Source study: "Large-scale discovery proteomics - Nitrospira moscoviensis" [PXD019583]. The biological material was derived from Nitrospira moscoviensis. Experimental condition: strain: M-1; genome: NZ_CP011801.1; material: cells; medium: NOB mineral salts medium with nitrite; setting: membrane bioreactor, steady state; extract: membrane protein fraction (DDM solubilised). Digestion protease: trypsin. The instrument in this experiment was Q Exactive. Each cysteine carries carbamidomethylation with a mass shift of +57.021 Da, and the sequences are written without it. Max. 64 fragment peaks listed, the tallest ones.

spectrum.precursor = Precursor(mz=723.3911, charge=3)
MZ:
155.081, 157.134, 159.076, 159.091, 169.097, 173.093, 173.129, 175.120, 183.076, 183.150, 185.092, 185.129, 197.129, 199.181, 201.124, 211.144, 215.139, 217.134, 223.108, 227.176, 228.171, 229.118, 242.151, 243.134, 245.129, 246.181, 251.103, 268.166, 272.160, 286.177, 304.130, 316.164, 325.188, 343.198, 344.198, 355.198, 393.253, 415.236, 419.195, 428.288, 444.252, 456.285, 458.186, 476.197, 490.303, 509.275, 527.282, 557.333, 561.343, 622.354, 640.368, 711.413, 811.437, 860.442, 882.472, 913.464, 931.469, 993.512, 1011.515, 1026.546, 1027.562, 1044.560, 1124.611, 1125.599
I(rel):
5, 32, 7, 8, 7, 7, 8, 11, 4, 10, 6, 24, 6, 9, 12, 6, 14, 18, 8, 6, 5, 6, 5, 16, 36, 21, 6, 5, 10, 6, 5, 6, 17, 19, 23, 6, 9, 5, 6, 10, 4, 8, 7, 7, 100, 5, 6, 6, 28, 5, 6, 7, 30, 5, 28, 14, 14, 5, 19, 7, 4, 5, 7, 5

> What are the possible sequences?
1. ALTGITTASDILEASYAPFVK (0.99)

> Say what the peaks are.
155.081 TA-H2O internal, 157.134 a2, 159.076 TG internal, 169.097 AP internal, 173.093 TA internal, 185.129 b2, 197.129 y3++, 199.181 IL-CO internal, 201.124 DI-CO internal, 215.139 LT internal, 217.134 PF-CO internal, 223.108 SY-CO internal, 227.176 IL internal, 228.171 y2-H2O, 229.118 DI internal, 243.134 LE internal, 245.129 PF internal, 246.181 y2, 251.103 SY internal, 268.166 b3-H2O, 272.160 LTG internal, 286.177 b3, 316.164 APF internal, 325.188 b4-H2O, 343.198 b4, 344.198 PFV internal, 393.253 y3, 415.236 APFV internal, 419.195 SYAP internal, 428.288 a5, 456.285 b5, 490.303 y4, 557.333 b6, 561.343 y5, 640.368 b7-H2O, 711.413 b8-H2O, 811.437 y7, 882.472 y8, 913.464 b10-H2O, 931.469 b10, 993.512 y9-H2O, 1011.515 y9, 1026.546 b11-H2O, 1044.560 b11, 1124.611 y10